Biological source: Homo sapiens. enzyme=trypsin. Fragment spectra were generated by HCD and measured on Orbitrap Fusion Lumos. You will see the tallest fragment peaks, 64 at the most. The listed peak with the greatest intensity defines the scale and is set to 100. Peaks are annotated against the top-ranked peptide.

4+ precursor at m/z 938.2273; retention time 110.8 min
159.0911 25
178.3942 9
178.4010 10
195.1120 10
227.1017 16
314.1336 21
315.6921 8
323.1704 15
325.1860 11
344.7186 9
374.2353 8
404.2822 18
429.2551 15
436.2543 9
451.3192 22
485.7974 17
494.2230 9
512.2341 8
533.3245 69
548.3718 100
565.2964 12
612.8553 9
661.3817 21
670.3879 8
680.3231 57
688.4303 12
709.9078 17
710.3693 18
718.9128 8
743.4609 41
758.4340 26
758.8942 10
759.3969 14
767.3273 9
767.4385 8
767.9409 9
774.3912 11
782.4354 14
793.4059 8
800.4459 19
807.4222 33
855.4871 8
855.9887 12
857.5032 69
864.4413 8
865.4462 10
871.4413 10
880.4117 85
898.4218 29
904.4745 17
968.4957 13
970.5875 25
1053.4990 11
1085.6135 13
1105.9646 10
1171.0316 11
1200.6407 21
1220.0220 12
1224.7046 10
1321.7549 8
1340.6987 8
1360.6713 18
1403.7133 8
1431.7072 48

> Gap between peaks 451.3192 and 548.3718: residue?
Taking the difference yields 97.0526, in agreement with proline (P), residue mass 97.0528.

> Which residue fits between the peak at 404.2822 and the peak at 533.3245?
The spacing comes out at 129.0423. That corresponds to glutamate (E), residue mass 129.0426.

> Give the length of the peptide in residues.
Residue count: 29.

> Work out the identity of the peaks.
y1 451.3192, y2 548.3718, y10²⁺ 710.3693, y11²⁺ 758.8942, y12²⁺ 807.4222, y14²⁺ 904.4745, b1 404.2822, b2 533.3245, b4 743.4609, b5 857.5032, b6 970.5875, b7 1085.6135, b8 1200.6407, b9 1360.6713, b10 1431.7072, y4-H3PO4 688.4303, y4-H3PO4²⁺ 344.7186, y9-H3PO4 1224.7046, y9-H3PO4²⁺ 612.8553, y10-H3PO4 1321.7549, y10-H3PO4²⁺ 661.3817, y11-H3PO4²⁺ 709.9078, y12-H3PO4²⁺ 758.4340, y14-H3PO4²⁺ 855.4871, a10 1403.7133, int. PP 195.1120, int. EP 227.1017, int. PES 314.1336, int. PLN 325.1860, int. PESPT 512.2341, immonium W 159.0911, y11²⁺ iso1 759.3969, y14-H3PO4²⁺ iso1 855.9887

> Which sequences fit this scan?
#1 [TMTpro]-VEPLNIDDC[Carbamidomethyl]APESPTPPPPPPPVGWGT[Phospho]PK[TMTpro]: 99%

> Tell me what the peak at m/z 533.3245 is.
m/z 533.3245 corresponds to b2, i.e. the first 2 residues (VE), charge 1+.